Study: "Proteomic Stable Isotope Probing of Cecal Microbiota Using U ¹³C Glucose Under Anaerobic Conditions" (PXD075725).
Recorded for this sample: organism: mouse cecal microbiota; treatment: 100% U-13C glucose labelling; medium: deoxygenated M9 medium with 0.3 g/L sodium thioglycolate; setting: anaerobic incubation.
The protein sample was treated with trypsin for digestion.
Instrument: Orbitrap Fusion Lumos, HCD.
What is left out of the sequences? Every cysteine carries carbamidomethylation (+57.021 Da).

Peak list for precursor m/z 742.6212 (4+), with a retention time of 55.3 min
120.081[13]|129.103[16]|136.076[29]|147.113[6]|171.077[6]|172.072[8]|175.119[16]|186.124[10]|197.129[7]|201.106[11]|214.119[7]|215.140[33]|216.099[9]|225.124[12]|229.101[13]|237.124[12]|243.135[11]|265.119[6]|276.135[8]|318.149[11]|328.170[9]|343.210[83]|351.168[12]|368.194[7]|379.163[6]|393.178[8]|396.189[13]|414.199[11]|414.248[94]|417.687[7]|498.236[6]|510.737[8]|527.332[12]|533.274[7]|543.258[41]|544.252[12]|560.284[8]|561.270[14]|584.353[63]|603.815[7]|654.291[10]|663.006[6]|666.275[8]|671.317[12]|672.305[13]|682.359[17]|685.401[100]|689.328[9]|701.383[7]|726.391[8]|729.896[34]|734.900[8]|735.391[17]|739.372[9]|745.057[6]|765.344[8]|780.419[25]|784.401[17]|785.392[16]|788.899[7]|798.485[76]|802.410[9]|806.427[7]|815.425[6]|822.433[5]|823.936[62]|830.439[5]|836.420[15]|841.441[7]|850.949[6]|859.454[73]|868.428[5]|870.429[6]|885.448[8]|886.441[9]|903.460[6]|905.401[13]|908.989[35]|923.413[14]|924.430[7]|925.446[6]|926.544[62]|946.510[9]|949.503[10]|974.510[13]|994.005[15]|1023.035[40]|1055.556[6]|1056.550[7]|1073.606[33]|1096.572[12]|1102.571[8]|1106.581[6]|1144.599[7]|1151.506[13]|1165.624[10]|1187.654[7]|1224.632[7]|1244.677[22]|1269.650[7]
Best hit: SGAYTGEVSAPMVASTGATYVILGHSERR (confidence 0.90)
Modified residues: none | Formula: C127H203N37O43S | Theoretical neutral mass: 2966.4556 Da | Error: +0.0 ppm | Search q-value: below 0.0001 | Stretches of unproven order: S1-A3, T5-E7, S9-A10, A18-R28
Assigned peaks:
  859.454 y16^2+
  823.936 y15^2+
  1023.035 y19^2+
  908.989 y17^2+
  729.896 y13^2+
  136.076 Y immonium
  780.419 y14^2+
  682.359 y19^3+
  175.119 y1
  923.413 b10
  905.401 b10-18
  1151.506 b12
  974.510 y18^2+
  351.168 a4
  328.170 int PMV
  216.099 b3
  666.275 b7
  765.344 b8
  393.178 int GAYT
  701.383 y12^2+
  815.425 y15-17^2+
  850.949 y16-17^2+
  379.163 b4